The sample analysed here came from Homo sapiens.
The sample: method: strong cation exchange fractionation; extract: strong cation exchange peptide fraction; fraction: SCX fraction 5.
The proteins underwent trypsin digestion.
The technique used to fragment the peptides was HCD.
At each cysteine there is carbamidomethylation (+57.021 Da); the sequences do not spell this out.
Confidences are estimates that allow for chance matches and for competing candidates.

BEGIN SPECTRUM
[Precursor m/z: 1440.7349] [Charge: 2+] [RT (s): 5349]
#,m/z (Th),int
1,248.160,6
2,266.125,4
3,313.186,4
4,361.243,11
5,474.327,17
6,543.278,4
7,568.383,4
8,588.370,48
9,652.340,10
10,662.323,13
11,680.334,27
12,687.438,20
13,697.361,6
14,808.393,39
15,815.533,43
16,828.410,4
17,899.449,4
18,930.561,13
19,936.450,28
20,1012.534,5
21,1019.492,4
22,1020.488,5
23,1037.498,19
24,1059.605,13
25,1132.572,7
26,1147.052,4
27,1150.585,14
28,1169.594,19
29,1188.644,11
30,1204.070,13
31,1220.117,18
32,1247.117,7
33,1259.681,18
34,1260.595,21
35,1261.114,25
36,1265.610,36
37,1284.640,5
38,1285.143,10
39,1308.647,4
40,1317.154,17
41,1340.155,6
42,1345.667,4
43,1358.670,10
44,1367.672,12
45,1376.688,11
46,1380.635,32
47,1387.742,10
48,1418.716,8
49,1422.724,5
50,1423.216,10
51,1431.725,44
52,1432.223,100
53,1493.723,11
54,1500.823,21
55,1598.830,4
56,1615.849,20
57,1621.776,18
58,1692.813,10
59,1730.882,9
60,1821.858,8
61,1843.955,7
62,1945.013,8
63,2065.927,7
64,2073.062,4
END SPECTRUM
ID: ALQETHQQTLDDLQAEEDKVNILTK (prob. 0.99)
Chemical formula: C122H202N34O46 | Monoisotopic mass: 2879.4512 Da | Precursor mass error: +1.4 ppm | Intensity explained: 88% | Bonds covered: 22 of 24 | Source protein: Myosin-8 (MYH8, P13535) | Location: 1001-1025 | Protein's organism: Homo sapiens
Fragment ions: 248.160 [y2]; 266.125 [internal-HQ]; 313.186 [b3]; 361.243 [y3]; 474.327 [y4]; 543.278 [b5]; 588.370 [y5]; 652.340 [a6]; 662.323 [b6-H2O]; 680.334 [b6]; 687.438 [y6]; 808.393 [b7]; 815.533 [y7]; 930.561 [y8]; 936.450 [b8]; 1019.492 [b9-H2O]; 1020.488 [b9-H2O M+1]; 1037.498 [b9]; 1059.605 [y9]; 1132.572 [b10-H2O]; 1147.052 [b20++]; 1150.585 [b10]; 1169.594 [y20++]; 1188.644 [y10]; 1204.070 [b21++]; 1220.117 [y21++]; 1259.681 [y11]; 1265.610 [b11]; 1284.640 [y22++]; 1285.143 [y22++ M+1]; 1308.647 [b23-NH3++]; 1317.154 [b23++]; 1340.155 [y23-NH3++]; 1358.670 [b24-H2O++]; 1367.672 [b24++]; 1380.635 [b12]; 1387.742 [y12]; 1431.725 [p-H2O++]; 1432.223 [p-NH3++]; 1493.723 [b13]; 1500.823 [y13]; 1598.830 [y14-NH3]; 1615.849 [y14]; 1621.776 [b14]; 1692.813 [b15]; 1730.882 [y15]; 1821.858 [b16]; 1843.955 [y16]; 1945.013 [y17]; 2065.927 [b18]; 2073.062 [y18]